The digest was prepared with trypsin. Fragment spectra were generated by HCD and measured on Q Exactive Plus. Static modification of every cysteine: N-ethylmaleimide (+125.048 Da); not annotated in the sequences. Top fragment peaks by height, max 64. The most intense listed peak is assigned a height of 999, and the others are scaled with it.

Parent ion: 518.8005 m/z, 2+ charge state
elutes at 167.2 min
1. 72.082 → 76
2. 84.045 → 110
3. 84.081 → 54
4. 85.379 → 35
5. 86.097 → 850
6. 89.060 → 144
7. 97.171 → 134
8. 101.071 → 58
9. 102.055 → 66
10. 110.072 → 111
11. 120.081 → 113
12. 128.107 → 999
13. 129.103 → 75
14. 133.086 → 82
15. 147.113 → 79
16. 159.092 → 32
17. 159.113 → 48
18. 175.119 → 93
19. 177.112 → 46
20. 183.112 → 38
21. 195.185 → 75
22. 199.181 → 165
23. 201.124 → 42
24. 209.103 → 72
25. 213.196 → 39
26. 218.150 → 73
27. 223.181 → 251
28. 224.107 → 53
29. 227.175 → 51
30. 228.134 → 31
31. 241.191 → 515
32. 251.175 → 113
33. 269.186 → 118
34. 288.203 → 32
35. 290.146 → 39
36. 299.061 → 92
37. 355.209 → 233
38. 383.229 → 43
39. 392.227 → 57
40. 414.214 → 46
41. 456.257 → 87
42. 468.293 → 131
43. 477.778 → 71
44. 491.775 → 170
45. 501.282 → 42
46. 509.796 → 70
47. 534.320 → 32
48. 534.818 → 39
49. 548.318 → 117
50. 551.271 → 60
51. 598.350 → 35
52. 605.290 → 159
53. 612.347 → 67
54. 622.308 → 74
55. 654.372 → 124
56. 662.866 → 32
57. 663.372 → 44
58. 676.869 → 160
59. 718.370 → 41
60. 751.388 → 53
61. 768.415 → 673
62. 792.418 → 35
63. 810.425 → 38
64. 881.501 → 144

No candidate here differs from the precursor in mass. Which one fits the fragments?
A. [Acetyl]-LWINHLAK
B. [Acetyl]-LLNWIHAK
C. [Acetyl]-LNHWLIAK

Option B. Series b and y, matched ions: 4 for A, 9 for B and 3 for C.

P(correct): 85%
Marked peaks:
147.113: y_1
218.150: y_2
355.209: y_3
468.293: y_4
654.372: y_5
768.415: y_6
881.501: y_7
269.186: b_2
383.229: b_3
129.103: y_1-H2O
201.124: y_2-NH3
751.388: y_6-NH3
251.175: b_2-H2O
128.107: a_1
241.191: a_2
509.796: p-H2O++
209.103: internal-HA
228.134: internal-LN
414.214: internal-LNW
551.271: internal-NWIH
84.081: Imm-K-NH3
86.097: Imm-L/I
110.072: Imm-H
159.092: Imm-W